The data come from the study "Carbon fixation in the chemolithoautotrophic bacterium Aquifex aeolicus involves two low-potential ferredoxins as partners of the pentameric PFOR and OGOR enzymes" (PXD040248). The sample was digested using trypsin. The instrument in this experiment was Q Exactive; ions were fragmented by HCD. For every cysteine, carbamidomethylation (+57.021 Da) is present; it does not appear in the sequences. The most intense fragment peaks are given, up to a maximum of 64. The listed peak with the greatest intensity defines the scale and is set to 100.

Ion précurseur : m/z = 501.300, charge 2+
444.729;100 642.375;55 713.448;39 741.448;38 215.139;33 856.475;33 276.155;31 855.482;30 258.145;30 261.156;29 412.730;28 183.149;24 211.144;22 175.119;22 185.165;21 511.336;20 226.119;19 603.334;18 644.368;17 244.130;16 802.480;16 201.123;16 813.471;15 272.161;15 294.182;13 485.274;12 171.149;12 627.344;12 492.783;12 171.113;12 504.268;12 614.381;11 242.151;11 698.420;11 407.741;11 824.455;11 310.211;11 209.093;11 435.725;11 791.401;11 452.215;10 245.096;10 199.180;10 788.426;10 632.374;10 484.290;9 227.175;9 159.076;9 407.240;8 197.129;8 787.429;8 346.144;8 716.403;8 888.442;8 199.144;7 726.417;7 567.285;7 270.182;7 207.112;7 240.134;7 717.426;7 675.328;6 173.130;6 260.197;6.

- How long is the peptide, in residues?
  9 residues.

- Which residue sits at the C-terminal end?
  Lysine, written K.

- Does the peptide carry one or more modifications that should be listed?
  No, none to report.

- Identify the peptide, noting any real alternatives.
  1. RGLIAMVNK - 0.90

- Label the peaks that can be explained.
  642.375 is b6, 713.448 is a7, 741.448 is b7, 855.482 is b8, 261.156 is y2, 511.336 is b5, 244.130 is y2-NH3, 492.783 is precursor-NH3²⁺, 614.381 is a6

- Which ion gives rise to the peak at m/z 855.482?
  m/z 855.482 is assigned as b8, that is, the first 8 residues (RGLIAMVN), charge 1+.

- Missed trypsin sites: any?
  n = 1; after R1.